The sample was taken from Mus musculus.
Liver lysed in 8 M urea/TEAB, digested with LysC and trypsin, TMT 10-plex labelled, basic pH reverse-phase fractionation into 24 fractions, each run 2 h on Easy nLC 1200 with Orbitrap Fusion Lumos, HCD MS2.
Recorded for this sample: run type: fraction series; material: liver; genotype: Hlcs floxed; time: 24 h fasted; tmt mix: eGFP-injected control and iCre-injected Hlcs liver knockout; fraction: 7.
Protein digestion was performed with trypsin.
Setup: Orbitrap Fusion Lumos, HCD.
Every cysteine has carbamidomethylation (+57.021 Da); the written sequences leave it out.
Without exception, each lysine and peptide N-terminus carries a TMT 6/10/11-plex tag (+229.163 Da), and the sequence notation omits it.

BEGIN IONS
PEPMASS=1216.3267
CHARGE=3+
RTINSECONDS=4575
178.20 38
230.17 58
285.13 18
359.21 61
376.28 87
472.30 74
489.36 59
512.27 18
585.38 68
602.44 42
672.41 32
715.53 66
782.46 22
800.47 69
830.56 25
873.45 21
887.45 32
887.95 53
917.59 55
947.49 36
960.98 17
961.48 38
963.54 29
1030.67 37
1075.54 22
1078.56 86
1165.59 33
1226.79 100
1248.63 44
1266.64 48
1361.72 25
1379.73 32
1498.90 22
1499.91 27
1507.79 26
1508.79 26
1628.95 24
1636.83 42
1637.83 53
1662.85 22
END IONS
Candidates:
1. EILSQYDSTIQEHFVEGSQPVLSDLLLK | confident
Monoisotopic mass: 3645.9547 Da
Mass error: +1.0 ppm
Matched intensity: 90%
Backbone bonds with an ion: 23 of 27
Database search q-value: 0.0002
Neutral mass: 3645.958 Da
Order not shown by the fragments: V15-E16, G17-Q19, P20-V21
Interpreted peaks: cleaved tag at 230.17 | internal HF at 285.13 | b1+ at 359.21 | y1+ at 376.28 | b2+ at 472.30 | y2+ at 489.36 | internal PVLSD at 512.27 | b3+ at 585.38 | y3+ at 602.44 | b4+ at 672.41 | y4+ at 715.53 | b5-H2O+ at 782.46 | b5+ at 800.47 | y5+ at 830.56 | b13++ at 887.45 | b13++ isotope at 887.95 | y6+ at 917.59 | b14++ at 960.98 | b14++ isotope at 961.48 | b6+ at 963.54 | y7+ at 1030.67 | b7+ at 1078.56 | b8+ at 1165.59 | y9+ at 1226.79 | b9-H2O+ at 1248.63 | b9+ at 1266.64 | b10-H2O+ at 1361.72 | b10+ at 1379.73 | y12+ at 1498.90 | y12+ isotope at 1499.91 | b11+ at 1507.79 | b11+ isotope at 1508.79 | b12+ at 1636.83 | b12+ isotope at 1637.83